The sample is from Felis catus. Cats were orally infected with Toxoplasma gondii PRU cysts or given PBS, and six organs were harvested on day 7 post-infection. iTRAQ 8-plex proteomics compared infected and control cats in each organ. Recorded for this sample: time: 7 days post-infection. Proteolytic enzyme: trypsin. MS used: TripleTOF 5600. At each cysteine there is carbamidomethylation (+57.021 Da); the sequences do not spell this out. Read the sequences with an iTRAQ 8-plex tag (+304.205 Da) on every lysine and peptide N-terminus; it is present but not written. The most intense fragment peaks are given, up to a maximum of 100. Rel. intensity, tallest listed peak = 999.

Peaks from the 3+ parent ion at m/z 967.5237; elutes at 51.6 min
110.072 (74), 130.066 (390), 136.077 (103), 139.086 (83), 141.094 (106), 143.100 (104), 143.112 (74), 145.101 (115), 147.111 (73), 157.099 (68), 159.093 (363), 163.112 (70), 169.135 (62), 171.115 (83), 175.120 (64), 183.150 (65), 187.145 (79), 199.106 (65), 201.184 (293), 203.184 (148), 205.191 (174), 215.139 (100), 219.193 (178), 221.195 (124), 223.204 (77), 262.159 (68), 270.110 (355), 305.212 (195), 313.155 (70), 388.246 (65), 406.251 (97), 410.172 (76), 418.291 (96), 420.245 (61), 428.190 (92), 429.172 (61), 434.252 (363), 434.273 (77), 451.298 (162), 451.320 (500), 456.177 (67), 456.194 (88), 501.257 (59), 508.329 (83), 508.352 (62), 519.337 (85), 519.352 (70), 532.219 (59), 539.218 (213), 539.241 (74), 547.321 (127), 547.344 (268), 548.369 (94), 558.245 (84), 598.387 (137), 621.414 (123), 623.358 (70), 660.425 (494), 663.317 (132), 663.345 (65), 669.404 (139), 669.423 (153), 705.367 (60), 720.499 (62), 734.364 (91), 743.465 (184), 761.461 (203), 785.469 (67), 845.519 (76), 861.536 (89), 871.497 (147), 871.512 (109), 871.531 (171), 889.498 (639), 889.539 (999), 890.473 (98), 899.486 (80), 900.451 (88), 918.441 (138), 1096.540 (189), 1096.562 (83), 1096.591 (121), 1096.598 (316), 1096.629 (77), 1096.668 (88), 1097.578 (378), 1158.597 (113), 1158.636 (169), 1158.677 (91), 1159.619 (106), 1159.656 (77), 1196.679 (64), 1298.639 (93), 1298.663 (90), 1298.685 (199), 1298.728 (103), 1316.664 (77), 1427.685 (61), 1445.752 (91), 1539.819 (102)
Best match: ELLTQPGDWTLFVPTNDAFK - 99%
Monoisotopic mass: 2899.5581 Da | Mass error: -3.0 ppm | Bonds covered: 11 of 19 | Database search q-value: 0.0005 | Protein match: Periostin (POSTN, A0ABI7ZPA9) | Protein's organism: Felis catus | Neutral mass: 2899.549 Da | Residues the ladder does not order: P6-D8, W9-T10, L11-V13, P14-D17
Explained peaks: 159.09 = immonium W, 270.11 = PGD internal, 305.21 = intact tag, 434.25 = b1, 451.32 = y1, 519.34 = a2, 547.34 = b2, 598.39 = y2, 660.43 = b3, 663.35 = y9-NH3²⁺, 669.42 = y3, 743.47 = b4-H2O, 761.46 = b4, 861.54 = a5, 871.51 = b5-H2O, 889.54 = b5, 1096.59 = y7, 1158.64 = b8, 1445.75 = b10, 1539.82 = y11-NH3